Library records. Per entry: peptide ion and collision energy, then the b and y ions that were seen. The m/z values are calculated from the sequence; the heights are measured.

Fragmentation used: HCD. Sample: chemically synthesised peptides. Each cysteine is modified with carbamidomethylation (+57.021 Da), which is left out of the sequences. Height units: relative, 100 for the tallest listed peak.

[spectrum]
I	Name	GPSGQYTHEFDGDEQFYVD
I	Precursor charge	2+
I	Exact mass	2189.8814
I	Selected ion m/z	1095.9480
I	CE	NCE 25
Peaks
(233.113,12) y2|(396.177,9) y3|(427.194,7) b5|(543.245,13) y4
(696.279,9) b13^2|(760.800,14) b14^2|(824.829,75) b15^2|(898.363,100) b16^2
(957.406,25) b9|(979.895,80) b17^2|(1029.429,39) b18^2|(1104.474,19) b10
(1219.501,16) b11|(1520.592,12) b14|(1648.651,14) b15

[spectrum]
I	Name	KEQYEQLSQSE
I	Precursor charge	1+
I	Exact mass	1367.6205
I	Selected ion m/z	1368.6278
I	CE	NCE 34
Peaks
(148.060,2) y1|(235.092,5) y2|(258.145,17) b2|(363.151,6) y3
(386.203,30) b3|(450.183,8) y4|(549.267,33) b4|(563.267,5) y5
(678.309,68) b5|(691.326,11) y6|(806.368,74) b6|(820.368,2) y7
(919.452,100) b7|(983.432,3) y8|(1006.484,41) b8|(1111.490,2) y9
(1134.543,32) b9|(1221.575,14) b10

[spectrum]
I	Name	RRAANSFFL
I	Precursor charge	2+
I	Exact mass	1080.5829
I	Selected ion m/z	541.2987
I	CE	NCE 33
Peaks
(132.102,16) y1|(279.170,70) y2|(285.167,14) b5^2|(313.210,6) b2
(328.683,41) b6^2|(384.247,3) b3|(402.217,96) b7^2|(426.239,2) y3
(455.284,3) b4|(475.751,100) b8^2|(569.327,4) b5|(656.359,5) b6
(803.427,29) b7|(925.489,4) y8|(950.495,5) b8

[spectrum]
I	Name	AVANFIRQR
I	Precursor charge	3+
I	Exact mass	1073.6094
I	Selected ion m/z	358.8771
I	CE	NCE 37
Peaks
(171.113,24) b2|(175.119,52) y1|(230.143,2) y3^2|(286.685,6) y4^2
(303.178,28) y2|(360.219,12) y5^2|(417.241,27) y6^2|(452.759,100) y7^2
(459.279,4) y3|(502.293,11) y8^2|(572.363,4) y4|(719.431,5) y5
(833.474,3) y6

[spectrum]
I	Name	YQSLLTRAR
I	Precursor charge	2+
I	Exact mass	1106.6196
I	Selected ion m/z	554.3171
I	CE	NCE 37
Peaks
(175.119,89) y1|(246.156,26) y2|(292.129,100) b2|(308.698,7) y5^2
(365.240,17) y6^2|(379.161,46) b3|(402.257,8) y3|(408.756,29) y7^2
(472.785,72) y8^2|(492.245,4) b4|(503.305,28) y4|(616.389,34) y5
(729.473,23) y6|(816.505,83) y7|(862.478,25) b7|(933.515,11) b8
(944.564,13) y8

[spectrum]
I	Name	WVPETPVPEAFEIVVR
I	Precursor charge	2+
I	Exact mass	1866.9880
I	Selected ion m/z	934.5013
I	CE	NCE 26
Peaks
(175.119,1) y1|(274.187,1) y2|(286.155,7) b2|(373.256,1) y3
(486.340,1) y4|(512.250,1) b4|(530.295,4) y9^2|(613.298,3) b5
(615.382,1) y5|(628.356,3) y11^2|(678.880,11) y12^2|(762.451,1) y6
(791.927,100) y14^2|(809.419,1) b7|(833.488,1) y7|(841.462,2) y15^2
(1059.583,29) y9|(1158.652,2) y10|(1255.704,37) y11|(1356.752,6) y12
(1485.795,1) y13|(1582.848,6) y14

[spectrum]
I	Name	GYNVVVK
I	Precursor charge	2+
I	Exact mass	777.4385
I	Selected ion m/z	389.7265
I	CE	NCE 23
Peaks
(147.113,22) y1|(221.092,20) b2|(246.181,16) y2|(335.135,8) b3
(345.250,11) y3|(361.216,10) y6^2|(434.203,4) b4|(444.318,16) y4
(533.272,5) b5|(558.361,100) y5

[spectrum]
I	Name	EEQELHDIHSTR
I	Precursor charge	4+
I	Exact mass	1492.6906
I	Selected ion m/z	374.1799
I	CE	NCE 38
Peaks
(175.119,43) y1|(250.632,53) y4^2|(276.167,15) y2|(289.147,8) y7^3
(307.174,8) y5^2|(326.842,2) y8^3|(363.199,100) y3|(364.688,7) y6^2
(433.217,26) y7^2|(489.759,2) y8^2|(500.258,49) y4|(613.342,28) y5
(728.369,35) y6|(865.427,3) y7